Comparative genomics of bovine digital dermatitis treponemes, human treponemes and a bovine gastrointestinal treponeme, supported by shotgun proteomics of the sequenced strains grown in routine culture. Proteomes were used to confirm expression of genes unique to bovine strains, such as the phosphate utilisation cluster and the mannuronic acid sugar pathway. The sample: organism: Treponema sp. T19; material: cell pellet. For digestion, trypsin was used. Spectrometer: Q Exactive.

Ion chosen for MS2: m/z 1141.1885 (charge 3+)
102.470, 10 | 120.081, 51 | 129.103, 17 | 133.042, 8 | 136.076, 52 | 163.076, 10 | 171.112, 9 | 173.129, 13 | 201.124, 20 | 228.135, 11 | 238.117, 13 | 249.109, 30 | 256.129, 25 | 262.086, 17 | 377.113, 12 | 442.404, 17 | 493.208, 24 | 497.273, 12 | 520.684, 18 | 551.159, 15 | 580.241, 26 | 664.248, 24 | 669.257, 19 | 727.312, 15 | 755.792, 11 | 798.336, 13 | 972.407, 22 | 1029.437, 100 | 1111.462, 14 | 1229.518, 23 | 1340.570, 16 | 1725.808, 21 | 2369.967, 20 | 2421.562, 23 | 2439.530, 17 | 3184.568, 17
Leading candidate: NM(ox)C(cam)EIC(cam)TDLTTVELPTGLQSIGSSAFSGC(cam)EK
Certainty: 90%
Alternatives: none close
Formula: C140H229N37O54S4
Bonds covered: 10 of 30
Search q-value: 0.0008
Residues the ladder does not order: N1-M2, C3-E4, C6-L14, P15-I21, G28-K31
Ion assignments: y4 (493.21); y5 (580.24); y6 (727.31); y7 (798.34); y9 (972.41); y10 (1029.44); y17 (1725.81); b2 (262.09); b4 (551.16); b5 (664.25); y1-H2O (129.10); y13-NH3 (1340.57); int. GL (171.11); int. TV-CO (173.13); int. TV (201.12); int. PTG-H2O (238.12); int. PTG (256.13); int. C(cam)TD (377.11); int. PTGLQ (497.27); imm. F (120.08); imm. C(cam) (133.04)